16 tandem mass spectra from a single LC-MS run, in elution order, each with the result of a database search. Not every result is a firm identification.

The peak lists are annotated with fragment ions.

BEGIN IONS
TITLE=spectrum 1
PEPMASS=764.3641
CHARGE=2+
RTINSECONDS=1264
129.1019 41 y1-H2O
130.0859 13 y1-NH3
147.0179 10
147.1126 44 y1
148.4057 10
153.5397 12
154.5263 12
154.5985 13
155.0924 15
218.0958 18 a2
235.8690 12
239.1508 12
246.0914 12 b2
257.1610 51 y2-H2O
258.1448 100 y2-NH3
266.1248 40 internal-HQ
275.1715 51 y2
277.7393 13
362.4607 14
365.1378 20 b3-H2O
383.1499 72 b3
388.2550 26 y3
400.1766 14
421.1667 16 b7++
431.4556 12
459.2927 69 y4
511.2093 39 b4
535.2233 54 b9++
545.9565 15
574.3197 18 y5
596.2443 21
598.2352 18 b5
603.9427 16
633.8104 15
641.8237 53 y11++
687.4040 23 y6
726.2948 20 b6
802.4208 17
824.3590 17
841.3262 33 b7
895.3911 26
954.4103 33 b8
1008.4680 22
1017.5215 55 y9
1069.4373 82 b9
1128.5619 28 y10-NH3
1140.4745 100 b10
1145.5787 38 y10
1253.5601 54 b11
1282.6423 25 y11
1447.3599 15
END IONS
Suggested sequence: [+43.0058]-MAHQSQDLDAIQK, probability 0.85

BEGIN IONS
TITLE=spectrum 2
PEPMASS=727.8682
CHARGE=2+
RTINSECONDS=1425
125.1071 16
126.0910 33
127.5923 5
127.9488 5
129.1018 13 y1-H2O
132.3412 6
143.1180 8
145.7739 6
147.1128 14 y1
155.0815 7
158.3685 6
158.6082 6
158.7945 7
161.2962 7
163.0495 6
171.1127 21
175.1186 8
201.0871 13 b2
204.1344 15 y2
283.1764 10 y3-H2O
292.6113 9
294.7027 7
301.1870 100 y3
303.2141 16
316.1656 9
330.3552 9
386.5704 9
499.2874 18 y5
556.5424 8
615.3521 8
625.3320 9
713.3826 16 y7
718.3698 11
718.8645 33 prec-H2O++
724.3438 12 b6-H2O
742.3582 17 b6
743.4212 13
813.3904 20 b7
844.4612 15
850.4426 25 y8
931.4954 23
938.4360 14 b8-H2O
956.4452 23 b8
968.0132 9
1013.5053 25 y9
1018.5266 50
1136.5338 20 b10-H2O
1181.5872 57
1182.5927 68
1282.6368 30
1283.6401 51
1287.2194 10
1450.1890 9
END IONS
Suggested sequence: EALQYHAE[+14.0157]PTPGK, probability 0.90

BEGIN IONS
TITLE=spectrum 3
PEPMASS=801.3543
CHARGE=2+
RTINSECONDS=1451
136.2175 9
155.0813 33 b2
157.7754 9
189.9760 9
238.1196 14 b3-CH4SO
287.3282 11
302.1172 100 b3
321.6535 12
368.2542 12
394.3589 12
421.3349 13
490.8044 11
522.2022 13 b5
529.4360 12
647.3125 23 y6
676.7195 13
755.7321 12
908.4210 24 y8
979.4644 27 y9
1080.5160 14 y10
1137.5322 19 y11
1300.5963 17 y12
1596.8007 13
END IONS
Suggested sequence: [+26.0157]-AGM[+15.9949]YGTANFGSNNQK, probability 0.90

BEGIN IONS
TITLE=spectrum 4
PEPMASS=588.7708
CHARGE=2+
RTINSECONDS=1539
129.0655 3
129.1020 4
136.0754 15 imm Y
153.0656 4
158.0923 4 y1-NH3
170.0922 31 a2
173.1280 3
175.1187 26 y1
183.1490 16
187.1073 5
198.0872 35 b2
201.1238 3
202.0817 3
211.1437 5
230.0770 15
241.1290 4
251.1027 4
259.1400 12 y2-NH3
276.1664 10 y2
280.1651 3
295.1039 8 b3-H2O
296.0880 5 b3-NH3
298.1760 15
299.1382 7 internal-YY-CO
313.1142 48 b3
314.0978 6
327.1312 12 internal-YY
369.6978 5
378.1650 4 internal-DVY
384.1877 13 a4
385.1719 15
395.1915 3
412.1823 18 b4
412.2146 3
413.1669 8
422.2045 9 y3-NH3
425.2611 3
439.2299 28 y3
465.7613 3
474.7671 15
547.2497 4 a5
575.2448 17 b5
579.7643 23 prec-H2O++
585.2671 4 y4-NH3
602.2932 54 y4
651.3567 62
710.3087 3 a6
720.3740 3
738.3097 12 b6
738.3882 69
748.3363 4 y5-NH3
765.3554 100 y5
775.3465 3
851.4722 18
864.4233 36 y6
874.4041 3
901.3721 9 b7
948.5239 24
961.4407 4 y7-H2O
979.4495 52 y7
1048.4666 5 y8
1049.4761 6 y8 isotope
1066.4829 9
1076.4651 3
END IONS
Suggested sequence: QS[-18.0106]DVYYYTR, probability 0.80

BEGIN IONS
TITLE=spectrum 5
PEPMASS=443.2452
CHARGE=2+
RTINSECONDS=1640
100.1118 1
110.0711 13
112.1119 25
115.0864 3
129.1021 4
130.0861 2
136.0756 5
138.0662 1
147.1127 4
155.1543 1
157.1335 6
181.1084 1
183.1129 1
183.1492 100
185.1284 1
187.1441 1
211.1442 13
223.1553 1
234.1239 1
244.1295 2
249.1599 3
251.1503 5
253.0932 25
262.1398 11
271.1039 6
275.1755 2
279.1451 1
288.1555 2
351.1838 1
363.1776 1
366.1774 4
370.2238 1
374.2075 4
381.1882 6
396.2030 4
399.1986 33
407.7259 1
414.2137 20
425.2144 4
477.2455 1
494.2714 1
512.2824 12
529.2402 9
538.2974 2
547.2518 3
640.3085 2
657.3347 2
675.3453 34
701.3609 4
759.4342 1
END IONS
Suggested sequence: unknown

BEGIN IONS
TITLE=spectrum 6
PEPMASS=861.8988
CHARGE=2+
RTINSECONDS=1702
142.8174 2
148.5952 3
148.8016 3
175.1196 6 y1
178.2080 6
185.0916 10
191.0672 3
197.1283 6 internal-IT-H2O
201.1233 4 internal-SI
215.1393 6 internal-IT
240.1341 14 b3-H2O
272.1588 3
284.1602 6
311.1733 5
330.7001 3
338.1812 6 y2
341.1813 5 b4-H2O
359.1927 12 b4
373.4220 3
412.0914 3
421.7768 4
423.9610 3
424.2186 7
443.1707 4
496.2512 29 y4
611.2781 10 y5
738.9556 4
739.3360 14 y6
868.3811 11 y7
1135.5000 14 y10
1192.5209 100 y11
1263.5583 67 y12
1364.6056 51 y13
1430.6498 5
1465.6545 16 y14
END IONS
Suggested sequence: GSITTAGN[-17.0265]GLEQDGTYR, probability 0.70

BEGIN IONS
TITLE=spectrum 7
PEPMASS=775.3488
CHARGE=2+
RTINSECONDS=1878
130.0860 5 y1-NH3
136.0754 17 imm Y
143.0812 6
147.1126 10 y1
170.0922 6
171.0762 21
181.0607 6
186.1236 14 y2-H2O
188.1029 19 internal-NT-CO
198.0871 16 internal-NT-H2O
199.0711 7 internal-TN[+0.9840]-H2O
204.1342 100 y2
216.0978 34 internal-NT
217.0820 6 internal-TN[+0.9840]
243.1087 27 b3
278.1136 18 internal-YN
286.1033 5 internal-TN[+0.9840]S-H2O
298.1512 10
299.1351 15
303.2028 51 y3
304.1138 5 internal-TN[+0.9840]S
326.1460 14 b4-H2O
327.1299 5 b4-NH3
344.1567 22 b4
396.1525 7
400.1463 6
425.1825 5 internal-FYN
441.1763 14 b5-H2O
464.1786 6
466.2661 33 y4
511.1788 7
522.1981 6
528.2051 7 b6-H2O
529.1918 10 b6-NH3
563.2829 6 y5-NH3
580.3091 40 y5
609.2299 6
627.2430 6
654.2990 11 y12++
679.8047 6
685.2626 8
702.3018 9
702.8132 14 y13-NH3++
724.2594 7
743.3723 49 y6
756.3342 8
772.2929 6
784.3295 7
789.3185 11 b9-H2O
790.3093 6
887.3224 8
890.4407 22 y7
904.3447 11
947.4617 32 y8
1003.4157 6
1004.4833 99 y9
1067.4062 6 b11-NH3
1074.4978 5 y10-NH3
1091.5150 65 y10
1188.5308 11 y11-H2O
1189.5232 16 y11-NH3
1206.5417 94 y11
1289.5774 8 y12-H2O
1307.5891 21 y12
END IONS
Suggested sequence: GANTN[+0.9840]SGGFYNYVGK, probability 0.99

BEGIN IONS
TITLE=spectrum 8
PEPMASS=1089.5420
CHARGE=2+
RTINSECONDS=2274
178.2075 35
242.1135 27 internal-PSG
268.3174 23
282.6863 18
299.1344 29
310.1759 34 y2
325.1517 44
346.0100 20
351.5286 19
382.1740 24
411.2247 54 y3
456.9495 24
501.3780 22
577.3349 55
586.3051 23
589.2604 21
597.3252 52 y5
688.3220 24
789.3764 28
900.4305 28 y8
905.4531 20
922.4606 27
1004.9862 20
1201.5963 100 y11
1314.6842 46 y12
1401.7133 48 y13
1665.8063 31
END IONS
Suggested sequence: GLPSGTTYSIISTTSN[+0.9840]SVTYK, probability 0.90

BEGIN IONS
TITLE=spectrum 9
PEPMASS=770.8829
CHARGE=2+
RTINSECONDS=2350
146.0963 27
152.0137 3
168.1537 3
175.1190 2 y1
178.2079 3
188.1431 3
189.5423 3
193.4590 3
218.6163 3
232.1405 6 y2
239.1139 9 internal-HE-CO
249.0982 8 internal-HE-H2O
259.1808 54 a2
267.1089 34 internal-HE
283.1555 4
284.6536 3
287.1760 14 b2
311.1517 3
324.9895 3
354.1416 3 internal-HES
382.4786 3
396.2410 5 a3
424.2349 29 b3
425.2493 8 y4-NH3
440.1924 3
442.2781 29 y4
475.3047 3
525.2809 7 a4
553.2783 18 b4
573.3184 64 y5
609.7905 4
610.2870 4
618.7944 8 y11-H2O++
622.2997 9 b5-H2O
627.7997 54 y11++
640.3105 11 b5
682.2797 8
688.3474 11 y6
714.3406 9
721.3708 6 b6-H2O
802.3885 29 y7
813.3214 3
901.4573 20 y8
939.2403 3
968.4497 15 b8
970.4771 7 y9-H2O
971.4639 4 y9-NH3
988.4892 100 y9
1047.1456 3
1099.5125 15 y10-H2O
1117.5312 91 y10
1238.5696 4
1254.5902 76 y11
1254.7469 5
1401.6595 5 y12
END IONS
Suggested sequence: [+26.0157]-IFHESVNDMPLGR, probability 0.85

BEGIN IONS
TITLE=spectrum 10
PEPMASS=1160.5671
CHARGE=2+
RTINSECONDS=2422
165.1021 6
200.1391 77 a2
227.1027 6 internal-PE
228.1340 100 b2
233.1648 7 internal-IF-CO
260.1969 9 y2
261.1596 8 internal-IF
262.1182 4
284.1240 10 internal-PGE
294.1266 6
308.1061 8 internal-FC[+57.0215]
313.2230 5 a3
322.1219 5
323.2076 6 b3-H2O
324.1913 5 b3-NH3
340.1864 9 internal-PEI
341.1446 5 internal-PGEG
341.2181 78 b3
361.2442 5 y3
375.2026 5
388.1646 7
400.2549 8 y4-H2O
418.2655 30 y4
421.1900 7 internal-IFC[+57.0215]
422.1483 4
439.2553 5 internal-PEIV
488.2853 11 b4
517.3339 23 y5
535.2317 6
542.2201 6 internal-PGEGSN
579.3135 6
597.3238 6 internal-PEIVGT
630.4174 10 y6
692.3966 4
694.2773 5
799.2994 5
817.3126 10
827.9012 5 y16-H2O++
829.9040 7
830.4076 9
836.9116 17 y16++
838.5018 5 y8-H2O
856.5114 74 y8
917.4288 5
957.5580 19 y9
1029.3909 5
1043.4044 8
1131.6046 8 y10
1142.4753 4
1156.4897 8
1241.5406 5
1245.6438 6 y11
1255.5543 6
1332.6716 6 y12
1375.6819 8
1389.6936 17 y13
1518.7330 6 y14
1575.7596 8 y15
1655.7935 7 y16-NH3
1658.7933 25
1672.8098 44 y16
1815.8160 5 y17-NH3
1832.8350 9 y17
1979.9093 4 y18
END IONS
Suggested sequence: NIIFC[+57.0215]PGEGSNC[+71.0371]TPEIVGTIK, probability 0.90

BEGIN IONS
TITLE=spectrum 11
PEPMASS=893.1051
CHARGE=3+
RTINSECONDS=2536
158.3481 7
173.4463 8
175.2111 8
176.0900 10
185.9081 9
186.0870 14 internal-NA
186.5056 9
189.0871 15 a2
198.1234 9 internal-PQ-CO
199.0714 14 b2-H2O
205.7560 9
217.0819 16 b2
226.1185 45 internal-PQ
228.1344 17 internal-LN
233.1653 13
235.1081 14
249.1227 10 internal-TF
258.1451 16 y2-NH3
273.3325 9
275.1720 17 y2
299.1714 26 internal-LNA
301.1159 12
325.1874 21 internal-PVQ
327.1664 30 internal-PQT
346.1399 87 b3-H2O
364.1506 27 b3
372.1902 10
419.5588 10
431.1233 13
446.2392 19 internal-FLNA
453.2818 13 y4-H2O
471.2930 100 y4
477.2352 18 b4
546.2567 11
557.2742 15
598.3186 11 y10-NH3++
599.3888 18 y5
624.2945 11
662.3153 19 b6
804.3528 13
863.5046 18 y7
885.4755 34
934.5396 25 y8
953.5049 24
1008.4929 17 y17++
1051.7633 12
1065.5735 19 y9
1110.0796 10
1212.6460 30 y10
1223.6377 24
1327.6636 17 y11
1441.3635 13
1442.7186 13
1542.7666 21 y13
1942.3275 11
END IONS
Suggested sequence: DTFLNAPQTFTNN[+0.9840]FMATYKPVQK, probability 0.80 / DTFLNAPQTFTN[+0.9840]NFMATYKPVQK, probability 0.15
Positional isomers that this scan does not fully resolve.

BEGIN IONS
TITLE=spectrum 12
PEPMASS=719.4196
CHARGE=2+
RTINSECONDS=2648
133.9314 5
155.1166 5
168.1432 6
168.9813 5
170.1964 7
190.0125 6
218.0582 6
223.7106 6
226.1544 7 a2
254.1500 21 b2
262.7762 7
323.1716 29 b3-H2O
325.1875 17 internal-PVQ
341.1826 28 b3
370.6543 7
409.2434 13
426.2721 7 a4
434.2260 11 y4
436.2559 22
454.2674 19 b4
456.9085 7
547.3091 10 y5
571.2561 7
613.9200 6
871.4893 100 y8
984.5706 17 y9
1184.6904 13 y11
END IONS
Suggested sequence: [+26.0157]-INSLIPVQIGTEK, probability 0.85

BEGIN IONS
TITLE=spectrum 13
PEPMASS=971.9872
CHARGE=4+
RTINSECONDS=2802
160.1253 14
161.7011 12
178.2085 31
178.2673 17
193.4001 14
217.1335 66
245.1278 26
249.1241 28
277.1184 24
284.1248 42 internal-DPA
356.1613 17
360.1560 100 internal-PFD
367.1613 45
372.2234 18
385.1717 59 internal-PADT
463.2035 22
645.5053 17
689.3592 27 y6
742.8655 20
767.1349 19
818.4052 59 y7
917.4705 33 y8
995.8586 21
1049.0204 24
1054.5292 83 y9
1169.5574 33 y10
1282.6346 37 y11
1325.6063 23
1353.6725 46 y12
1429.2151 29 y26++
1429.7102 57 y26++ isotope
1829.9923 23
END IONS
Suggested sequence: AVPFDPADTIPLGYKSNITGDMNIAIDHVEGELTNR as its M+1 isotope, probability 0.60

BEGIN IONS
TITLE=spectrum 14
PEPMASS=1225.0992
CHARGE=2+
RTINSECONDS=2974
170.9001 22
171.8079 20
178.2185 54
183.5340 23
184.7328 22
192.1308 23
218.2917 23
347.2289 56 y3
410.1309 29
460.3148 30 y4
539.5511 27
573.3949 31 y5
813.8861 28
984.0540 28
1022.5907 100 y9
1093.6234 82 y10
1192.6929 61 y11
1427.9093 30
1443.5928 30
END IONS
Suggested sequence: DASGNYSFDNSVVAGYTQILSLK, probability 0.90

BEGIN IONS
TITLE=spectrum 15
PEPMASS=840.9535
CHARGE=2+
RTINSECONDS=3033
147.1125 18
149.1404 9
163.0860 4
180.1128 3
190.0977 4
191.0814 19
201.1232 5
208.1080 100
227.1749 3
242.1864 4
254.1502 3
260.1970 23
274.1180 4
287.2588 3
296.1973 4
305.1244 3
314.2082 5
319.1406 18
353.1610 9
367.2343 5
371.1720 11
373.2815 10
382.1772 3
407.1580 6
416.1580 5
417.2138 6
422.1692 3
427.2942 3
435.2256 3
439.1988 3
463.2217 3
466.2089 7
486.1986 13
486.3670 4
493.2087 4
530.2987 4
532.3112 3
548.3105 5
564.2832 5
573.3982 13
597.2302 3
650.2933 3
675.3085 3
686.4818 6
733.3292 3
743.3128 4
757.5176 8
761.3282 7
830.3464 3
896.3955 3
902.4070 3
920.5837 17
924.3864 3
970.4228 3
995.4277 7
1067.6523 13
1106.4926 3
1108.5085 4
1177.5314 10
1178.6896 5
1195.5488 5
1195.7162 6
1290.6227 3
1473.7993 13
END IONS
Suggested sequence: unassigned

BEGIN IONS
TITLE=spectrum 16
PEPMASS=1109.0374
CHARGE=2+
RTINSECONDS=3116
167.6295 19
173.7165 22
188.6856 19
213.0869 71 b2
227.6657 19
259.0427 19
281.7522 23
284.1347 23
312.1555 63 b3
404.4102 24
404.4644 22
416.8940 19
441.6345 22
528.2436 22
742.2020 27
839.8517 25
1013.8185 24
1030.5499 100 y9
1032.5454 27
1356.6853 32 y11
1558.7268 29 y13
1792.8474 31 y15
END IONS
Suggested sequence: PDVLSFSDYYPFGMLVPNR, probability 0.90

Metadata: Organism: Flavobacterium johnsoniae UW101. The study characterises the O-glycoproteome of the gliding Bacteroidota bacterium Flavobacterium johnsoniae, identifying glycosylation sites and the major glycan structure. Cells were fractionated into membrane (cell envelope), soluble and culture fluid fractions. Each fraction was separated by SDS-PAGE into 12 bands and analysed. Recorded for this sample: strain: UW101; extract: SDS-PAGE gel bands, trypsin digest. The digestion used trypsin. The measurements were made on Orbitrap Fusion Lumos.